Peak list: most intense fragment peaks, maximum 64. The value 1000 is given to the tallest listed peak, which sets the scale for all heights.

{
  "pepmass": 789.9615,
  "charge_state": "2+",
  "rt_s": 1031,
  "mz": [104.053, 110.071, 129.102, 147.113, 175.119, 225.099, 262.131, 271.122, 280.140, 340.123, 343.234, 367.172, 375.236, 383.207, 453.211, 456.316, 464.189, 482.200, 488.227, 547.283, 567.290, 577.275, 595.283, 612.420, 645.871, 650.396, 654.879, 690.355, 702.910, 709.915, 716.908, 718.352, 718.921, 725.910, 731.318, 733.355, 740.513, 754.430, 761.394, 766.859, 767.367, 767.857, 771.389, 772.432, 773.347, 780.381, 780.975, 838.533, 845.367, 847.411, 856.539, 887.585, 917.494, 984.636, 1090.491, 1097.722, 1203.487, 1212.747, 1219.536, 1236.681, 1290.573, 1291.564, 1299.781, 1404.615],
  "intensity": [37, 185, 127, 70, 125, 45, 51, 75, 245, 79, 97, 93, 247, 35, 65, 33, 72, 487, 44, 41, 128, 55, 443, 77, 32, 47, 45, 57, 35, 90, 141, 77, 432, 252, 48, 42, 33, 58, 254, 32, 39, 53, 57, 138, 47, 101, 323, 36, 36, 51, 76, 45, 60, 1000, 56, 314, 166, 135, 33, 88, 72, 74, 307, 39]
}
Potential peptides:
* AAHSDIPFKRLPVK, near certain, 99%
Bond coverage: 11 of 13
Peak labels: H immonium at 110.071, y1-H2O at 129.102, y1 at 147.113, internal HS at 225.099, b3-H2O at 262.131, b3 at 280.140, internal HSD at 340.123, y3 at 343.234, b4 at 367.172, internal HSDI at 453.211, y4 at 456.316, b5-H2O at 464.189, b5 at 482.200, a6 at 567.290, b6-H2O at 577.275, b6 at 595.283, y5 at 612.420, y11++ at 650.396, y12-H2O++ at 709.915, b13++ at 716.908, y12++ at 718.921, y6 at 740.513, y7 at 887.585, y8 at 984.636, y9 at 1097.722, y10 at 1212.747, b11 at 1236.681, y11 at 1299.781

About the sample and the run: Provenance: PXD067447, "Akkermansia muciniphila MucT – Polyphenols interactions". The sample is from Akkermansia muciniphila ATCC BAA-835. Sample details: strain: MucT (ATCC BAA-835); material: cells; medium: basal medium; treatment: vehicle control; time: 21 h. Enzymatic digestion was performed using trypsin. For these measurements the instrument was Orbitrap Exploris 480 and fragmentation was done by HCD.